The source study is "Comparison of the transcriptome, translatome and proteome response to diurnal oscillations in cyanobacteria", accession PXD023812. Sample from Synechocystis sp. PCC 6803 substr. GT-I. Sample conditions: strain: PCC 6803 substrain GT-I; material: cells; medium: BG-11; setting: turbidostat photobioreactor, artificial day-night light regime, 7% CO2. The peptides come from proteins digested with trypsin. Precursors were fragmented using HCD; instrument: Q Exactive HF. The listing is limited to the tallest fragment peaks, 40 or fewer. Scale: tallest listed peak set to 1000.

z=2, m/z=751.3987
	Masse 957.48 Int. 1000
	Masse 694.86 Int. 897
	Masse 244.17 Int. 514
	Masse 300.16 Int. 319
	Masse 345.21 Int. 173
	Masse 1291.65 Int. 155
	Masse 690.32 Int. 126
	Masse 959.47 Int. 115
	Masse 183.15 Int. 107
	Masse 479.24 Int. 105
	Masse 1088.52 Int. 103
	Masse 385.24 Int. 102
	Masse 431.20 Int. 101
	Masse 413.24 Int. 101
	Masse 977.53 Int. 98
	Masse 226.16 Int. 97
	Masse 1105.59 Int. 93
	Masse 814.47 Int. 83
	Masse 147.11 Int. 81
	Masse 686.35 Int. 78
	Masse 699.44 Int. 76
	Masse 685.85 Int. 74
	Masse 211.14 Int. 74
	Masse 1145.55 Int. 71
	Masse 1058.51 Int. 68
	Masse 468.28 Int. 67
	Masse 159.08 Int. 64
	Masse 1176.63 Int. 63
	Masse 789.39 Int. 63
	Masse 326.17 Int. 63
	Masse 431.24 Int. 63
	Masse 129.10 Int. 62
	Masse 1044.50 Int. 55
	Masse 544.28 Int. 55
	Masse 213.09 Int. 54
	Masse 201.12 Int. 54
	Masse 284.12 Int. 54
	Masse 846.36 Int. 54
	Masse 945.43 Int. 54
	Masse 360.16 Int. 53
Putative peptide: LPN[+0.9840]AQYN[+0.9840]GVVVTPK
Chance of being right: 0.99
Also possible: none close
Mods: deamidation on N3 and deamidation on N7 | Elemental formula: C68H108N16O22 | Share of listed intensity explained: 53% | Backbone bonds with an ion: 11 of 13 | Protein: Slr0552 protein (slr0552, Q55514) | Observed mass: 1500.783 Da | Order not shown by the fragments: G8-V10
Interpreted peaks: 694.86 y13^2+, 244.17 y2, 345.21 y3, 1291.65 y12, 183.15 a2, 977.53 y9, 226.16 y2-H2O, 1105.59 y10, 814.47 y8, 147.11 y1, 686.35 y13-H2O^2+ 13C, 699.44 y7, 685.85 y13-H2O^2+, 211.14 b2, 1058.51 b10, 1176.63 y11, 326.17 b3, 129.10 y1-H2O, 213.09 internal PN[+0.9840], 201.12 internal VT, 284.12 internal PN[+0.9840]A